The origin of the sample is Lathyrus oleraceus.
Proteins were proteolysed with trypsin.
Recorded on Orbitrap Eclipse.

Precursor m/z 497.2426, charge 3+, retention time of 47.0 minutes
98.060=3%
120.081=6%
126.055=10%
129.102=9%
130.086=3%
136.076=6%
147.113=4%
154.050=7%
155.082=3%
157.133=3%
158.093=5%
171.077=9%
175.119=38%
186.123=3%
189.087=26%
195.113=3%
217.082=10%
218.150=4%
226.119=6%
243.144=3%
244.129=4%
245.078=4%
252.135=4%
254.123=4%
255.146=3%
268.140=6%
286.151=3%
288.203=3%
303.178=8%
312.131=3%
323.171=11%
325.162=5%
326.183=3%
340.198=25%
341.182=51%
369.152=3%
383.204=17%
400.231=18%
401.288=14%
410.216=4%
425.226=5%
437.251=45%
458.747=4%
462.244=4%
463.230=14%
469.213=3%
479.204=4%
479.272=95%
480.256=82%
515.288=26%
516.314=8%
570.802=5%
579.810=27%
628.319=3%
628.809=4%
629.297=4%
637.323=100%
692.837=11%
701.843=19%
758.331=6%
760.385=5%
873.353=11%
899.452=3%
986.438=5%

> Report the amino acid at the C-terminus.
R, that is, arginine.

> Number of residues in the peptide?
It contains 12 residues.

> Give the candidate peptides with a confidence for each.
SEDELREDDLIR 99%

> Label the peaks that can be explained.
- y1-NH3, 158.093
- y1, 175.119
- a2, 189.087
- b2, 217.082
- y2, 288.203
- y3, 401.288
- y7^2, 458.747
- y8^2, 515.288
- y4, 516.314
- y9-H2O^2, 570.802
- y9^2, 579.810
- y10-H2O^2, 628.319
- y10-NH3^2, 628.809
- y10^2, 637.323
- y11-H2O^2, 692.837
- y11^2, 701.843
- y6, 760.385
- y7-NH3, 899.452